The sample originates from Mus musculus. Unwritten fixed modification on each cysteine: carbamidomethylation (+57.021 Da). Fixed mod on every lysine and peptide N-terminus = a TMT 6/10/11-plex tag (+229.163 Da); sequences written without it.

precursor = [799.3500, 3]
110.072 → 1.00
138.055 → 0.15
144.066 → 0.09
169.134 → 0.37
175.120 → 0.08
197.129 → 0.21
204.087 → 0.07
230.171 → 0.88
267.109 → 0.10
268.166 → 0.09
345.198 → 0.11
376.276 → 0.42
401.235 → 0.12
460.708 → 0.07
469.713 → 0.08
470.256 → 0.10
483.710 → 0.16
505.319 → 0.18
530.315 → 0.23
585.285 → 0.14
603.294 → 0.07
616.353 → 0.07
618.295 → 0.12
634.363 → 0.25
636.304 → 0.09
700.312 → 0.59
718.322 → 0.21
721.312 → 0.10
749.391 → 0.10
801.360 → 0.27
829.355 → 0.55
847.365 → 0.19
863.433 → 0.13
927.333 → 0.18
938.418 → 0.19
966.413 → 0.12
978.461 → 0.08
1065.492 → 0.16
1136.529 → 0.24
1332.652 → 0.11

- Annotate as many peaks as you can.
  376.276 -> y1 +K; 505.319 -> y2 +E; 634.363 -> y3 +E; 749.391 -> y4 +D; 863.433 -> y5 +N; 978.461 -> y6 +D; 1065.492 -> y7 +S; 1136.529 -> y8 +A; 1332.652 -> y10 +PV; 401.235 -> b2 +GN; 927.333 -> b6; 616.353 -> y3-H2O; 470.256 -> b3-H3PO4; 585.285 -> b4-H3PO4; 700.312 -> b5-H3PO4; 829.355 -> b6-H3PO4; 966.413 -> b7-H3PO4; 483.710 -> b7-H3PO4^2; 718.322 -> b12-H3PO4^2; 169.134 -> PV-CO internal; 197.129 -> PV internal; 267.109 -> EH internal; 268.166 -> PVA internal; 110.072 -> Imm-H; 230.171 -> cleaved tag

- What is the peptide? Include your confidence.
  GNS[+79.9663]DDEHPVASDNDEEK
Conf.: near certain

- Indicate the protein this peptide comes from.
  RNA polymerase-associated protein LEO1 (Leo1, Q5XJE5), residues 211 to 227.